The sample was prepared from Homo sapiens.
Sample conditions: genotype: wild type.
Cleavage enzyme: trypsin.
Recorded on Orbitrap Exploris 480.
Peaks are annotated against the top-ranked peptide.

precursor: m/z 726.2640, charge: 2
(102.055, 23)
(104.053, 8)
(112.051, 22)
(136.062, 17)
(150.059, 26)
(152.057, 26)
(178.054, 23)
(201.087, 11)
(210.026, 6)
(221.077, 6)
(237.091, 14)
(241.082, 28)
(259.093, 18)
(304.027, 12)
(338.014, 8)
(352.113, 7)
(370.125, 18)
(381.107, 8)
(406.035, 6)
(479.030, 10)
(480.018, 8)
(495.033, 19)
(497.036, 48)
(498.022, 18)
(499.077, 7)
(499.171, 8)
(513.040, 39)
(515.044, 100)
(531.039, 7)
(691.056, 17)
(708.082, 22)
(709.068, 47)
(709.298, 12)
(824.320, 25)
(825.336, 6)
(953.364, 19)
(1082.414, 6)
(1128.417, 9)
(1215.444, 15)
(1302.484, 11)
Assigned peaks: 259.093 b2; 241.082 b2-18; 370.125 b3-18; 499.171 b4-18; 102.055 a1
Best hit: EEEEEEEDEER 60%
Measured neutral mass: 1450.513 Da